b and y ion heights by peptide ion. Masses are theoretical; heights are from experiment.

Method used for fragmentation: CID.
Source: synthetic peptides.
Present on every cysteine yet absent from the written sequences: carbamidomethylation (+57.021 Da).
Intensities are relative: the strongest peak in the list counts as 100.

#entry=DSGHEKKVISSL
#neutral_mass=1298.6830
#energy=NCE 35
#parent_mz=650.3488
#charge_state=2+
# m/z,intensidad,asignación
219.134,5.0,y(2)
306.166,6.0,y(3)
391.693,1.0,b(7) 2+
397.147,11.0,b(4)
419.250,3.0,y(4)
441.227,5.0,b(8) 2+
452.279,2.0,y(8) 2+
497.769,34.0,b(9) 2+
518.318,9.0,y(5)
520.809,11.0,y(9) 2+
526.189,25.0,b(5)
541.285,27.0,b(10) 2+
549.319,13.0,y(10) 2+
584.801,33.0,b(11) 2+
592.835,100.0,y(11) 2+
654.284,4.0,b(6)
774.508,22.0,y(7)
782.379,12.0,b(7)
881.448,15.0,b(8)
903.551,15.0,y(8)
994.532,33.0,b(9)
1040.610,1.0,y(9)
1081.564,4.0,b(10)

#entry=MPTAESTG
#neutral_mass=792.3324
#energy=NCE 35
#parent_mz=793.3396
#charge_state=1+
# m/z,intensidad,asignación
229.101,1.0,b(2)
264.119,2.0,y(3)
330.148,9.0,b(3)
393.162,3.0,y(4)
401.185,17.0,b(4)
464.199,8.0,y(5)
530.228,100.0,b(5)
565.246,8.0,y(6)
617.260,49.0,b(6)
662.299,19.0,y(7)
718.308,36.0,b(7)

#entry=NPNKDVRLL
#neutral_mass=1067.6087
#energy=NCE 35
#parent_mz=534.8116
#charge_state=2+
# m/z,intensidad,asignación
245.186,4.0,y(2)
308.195,16.0,y(5) 2+
334.672,8.0,b(6) 2+
372.242,8.0,y(6) 2+
401.287,12.0,y(3)
412.722,28.0,b(7) 2+
429.264,36.0,y(7) 2+
454.241,24.0,b(4)
469.264,56.0,b(8) 2+
477.790,100.0,y(8) 2+
500.355,72.0,y(4)
569.268,52.0,b(5)
615.382,36.0,y(5)
668.336,12.0,b(6)
743.477,28.0,y(6)
824.437,28.0,b(7)
857.520,24.0,y(7)
954.573,8.0,y(8)

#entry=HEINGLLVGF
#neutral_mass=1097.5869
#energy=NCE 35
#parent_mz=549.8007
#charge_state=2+
# m/z,intensidad,asignación
166.086,9.0,y(1)
223.108,35.0,y(2)
267.109,2.0,b(2)
322.176,20.0,y(3)
380.193,2.0,b(3)
389.216,17.0,b(7) 2+
435.260,19.0,y(4)
438.751,100.0,b(8) 2+
467.261,58.0,b(9) 2+
494.236,2.0,b(4)
605.366,1.0,y(6)
664.341,27.0,b(6)
719.409,2.0,y(7)
777.425,64.0,b(7)
876.494,85.0,b(8)
933.515,22.0,b(9)

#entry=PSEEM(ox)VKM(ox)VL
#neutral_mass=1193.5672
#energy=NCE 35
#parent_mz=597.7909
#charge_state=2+
# m/z,intensidad,asignación
185.092,4.3,b(2)
231.170,8.5,y(2)
314.135,8.5,b(3)
376.706,10.6,y(6) 2+
378.206,8.5,y(3)
443.177,19.2,b(4)
482.709,21.3,b(8) 2+
506.301,23.4,y(4)
532.244,100.0,b(9) 2+
549.264,2.1,y(9) 2+
590.213,38.3,b(5)
605.369,6.4,y(5)
689.281,83.0,b(6)
752.404,10.6,y(6)
817.376,51.1,b(7)
881.447,6.4,y(7)
964.411,10.6,b(8)
1010.490,8.5,y(8)
1063.480,2.1,b(9)
1097.522,8.5,y(9)

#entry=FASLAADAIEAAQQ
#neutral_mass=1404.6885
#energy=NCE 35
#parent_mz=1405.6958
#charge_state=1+
# m/z,intensidad,asignación
490.266,2.0,b(5)
546.252,3.0,y(5)
561.303,4.0,b(6)
659.336,7.0,y(6)
676.330,6.0,b(7)
730.373,8.0,y(7)
747.367,16.0,b(8)
845.400,5.0,y(8)
860.451,42.0,b(9)
916.437,6.0,y(9)
987.474,4.0,y(10)
989.494,41.0,b(10)
1060.531,77.0,b(11)
1100.558,4.0,y(11)
1131.568,100.0,b(12)
1187.590,9.0,y(12)
1258.627,3.0,y(13)
1259.627,88.0,b(13)

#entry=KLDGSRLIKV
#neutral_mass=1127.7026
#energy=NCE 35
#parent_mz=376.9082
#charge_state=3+
# m/z,intensidad,asignación
357.213,20.0,b(3)
359.265,13.3,y(3)
386.756,53.3,y(7) 2+
442.272,20.0,b(8) 2+
444.269,80.0,y(8) 2+
501.267,100.0,b(5)
506.319,86.7,b(9) 2+

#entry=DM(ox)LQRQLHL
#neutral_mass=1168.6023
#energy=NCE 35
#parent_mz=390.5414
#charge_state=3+
# m/z,intensidad,asignación
132.102,2.0,y(1)
263.070,14.0,b(2)
269.161,2.0,y(2)
330.660,6.0,b(5) 2+
333.706,17.0,y(5) 2+
376.154,5.0,b(3)
382.245,3.0,y(3)
397.735,15.0,y(6) 2+
454.277,100.0,y(7) 2+
504.212,2.0,b(4)
510.303,2.0,y(4)
519.761,12.0,b(8) 2+
527.795,5.0,y(8) 2+

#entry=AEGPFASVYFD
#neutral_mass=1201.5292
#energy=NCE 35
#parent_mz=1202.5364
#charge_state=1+
# m/z,intensidad,asignación
355.161,1.0,b(4)
444.177,2.0,y(3)
502.230,9.0,b(5)
573.267,9.0,b(6)
630.277,2.0,y(5)
660.299,7.0,b(7)
701.314,3.0,y(6)
759.367,41.0,b(8)
922.430,52.0,b(9)
945.435,7.0,y(8)
1002.457,34.0,y(9)
1069.499,100.0,b(10)
1131.499,1.0,y(10)

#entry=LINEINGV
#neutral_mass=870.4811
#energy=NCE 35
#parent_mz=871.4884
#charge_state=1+
# m/z,intensidad,asignación
289.151,2.0,y(3)
341.218,8.0,b(3)
402.235,4.0,y(4)
470.261,96.0,b(4)
531.277,7.0,y(5)
583.345,100.0,b(5)
645.320,38.0,y(6)
697.388,68.0,b(6)
754.409,57.0,b(7)
758.404,3.0,y(7)

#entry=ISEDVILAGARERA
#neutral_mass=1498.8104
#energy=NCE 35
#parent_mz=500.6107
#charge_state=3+
# m/z,intensidad,asignación
201.123,8.0,b(2)
330.166,2.0,b(3)
365.701,3.0,y(7) 2+
422.243,5.0,y(8) 2+
445.193,3.0,b(4)
478.785,26.0,y(9) 2+
528.320,5.0,y(10) 2+
544.261,2.0,b(5)
585.833,20.0,y(11) 2+
650.354,59.0,y(12) 2+
657.345,2.0,b(6)
659.358,4.0,y(6)
693.870,100.0,y(13) 2+
705.889,3.0,b(13) 2+